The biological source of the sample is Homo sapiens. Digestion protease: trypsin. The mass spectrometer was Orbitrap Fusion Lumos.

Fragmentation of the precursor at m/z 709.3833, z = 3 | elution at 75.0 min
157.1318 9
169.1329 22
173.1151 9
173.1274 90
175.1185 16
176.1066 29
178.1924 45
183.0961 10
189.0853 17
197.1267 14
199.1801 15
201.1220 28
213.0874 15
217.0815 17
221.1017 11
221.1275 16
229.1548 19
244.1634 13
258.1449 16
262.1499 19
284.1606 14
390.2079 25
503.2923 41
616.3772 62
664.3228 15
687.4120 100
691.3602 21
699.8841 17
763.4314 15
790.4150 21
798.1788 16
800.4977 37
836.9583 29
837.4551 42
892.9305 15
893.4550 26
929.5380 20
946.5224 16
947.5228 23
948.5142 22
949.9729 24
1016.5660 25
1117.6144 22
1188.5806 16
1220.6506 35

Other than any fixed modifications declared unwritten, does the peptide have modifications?
No reportable modification.

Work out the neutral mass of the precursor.
From (m/z − 1.00728) × 3 we get 2125.128 Da.

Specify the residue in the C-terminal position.
That is arginine (R).

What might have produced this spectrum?
SLETEHKALTSEIALLQSR (firm)

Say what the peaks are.
- 175.1185: y1 +R
- 262.1499: y2 +S
- 390.2079: y3 +Q
- 503.2923: y4 +L
- 616.3772: y5 +L
- 687.4120: y6 +A
- 800.4977: y7 +I
- 929.5380: y8 +E
- 1016.5660: y9 +S
- 1117.6144: y10 +T
- 201.1220: b2 +SL
- 173.1274: a2
- 189.0853: int(TS)
- 217.0815: int(SE)

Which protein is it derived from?
Dolichyl-diphosphooligosaccharide--protein glycosyltransferase subunit 1 (RPN1, P04843), residues 518 to 536.

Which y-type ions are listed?
y1, y2, y3, y4, y5, y6, y7, y8, y9 and y10.

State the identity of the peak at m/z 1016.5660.
Assignment for m/z 1016.5660: y9, i.e. the last 9 residues (SEIALLQSR), charge 1+.